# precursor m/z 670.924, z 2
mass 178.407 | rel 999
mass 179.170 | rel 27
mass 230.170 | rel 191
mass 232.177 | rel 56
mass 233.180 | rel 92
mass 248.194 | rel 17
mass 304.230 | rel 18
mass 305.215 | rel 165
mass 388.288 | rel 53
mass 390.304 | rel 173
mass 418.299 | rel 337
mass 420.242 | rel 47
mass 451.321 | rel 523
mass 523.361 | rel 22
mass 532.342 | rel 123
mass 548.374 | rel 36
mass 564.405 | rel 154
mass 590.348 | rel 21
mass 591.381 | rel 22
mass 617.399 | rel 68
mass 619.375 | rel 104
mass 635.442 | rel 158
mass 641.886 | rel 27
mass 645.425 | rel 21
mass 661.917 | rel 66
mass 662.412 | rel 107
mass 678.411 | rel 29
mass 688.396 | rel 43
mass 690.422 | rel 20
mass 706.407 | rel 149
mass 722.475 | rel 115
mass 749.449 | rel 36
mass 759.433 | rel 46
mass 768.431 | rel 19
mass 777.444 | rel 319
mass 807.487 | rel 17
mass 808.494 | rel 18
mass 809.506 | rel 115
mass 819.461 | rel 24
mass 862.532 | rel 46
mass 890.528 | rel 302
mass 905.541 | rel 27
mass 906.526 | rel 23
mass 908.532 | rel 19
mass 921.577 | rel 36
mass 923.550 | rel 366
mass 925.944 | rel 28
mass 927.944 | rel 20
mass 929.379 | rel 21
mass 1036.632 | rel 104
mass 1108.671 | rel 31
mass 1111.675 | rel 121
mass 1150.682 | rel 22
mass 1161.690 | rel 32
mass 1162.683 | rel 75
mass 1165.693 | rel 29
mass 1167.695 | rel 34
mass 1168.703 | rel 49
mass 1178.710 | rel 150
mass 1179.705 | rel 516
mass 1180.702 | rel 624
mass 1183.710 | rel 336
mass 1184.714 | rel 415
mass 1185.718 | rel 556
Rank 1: [TMTpro]-INSSAIK[TMTpro]
Probability: 99%
Could also be: none
Modified residues: a TMTpro tag on the N-terminus and a TMTpro tag on K7
Formula: C47[13C]14H107N11[15N]4O17
Backbone bonds with an ion: 6 of 6
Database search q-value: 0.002
Protein match: Menin (MEN1, O00255)
Residues: 570-576
Protein's organism: Homo sapiens
Labelled peaks: 305.215 intact tag, 390.304 a1, 418.299 b1, 451.321 y1, 532.342 b2, 564.405 y2, 591.381 a3, 619.375 b3, 635.442 y3, 661.917 prec-H2O^2, 662.412 prec-NH3^2, 678.411 a4, 688.396 b4-H2O, 706.407 b4, 722.475 y4, 749.449 a5, 759.433 b5-H2O, 777.444 b5, 809.506 y5, 862.532 a6, 890.528 b6, 905.541 y6-H2O, 906.526 y6-NH3, 923.550 y6

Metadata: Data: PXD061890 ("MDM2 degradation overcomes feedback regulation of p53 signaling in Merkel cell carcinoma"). Derived from Homo sapiens. The peptides result from digestion with trypsin. The measurements used Orbitrap Fusion Lumos as the mass spectrometer and HCD for fragmentation.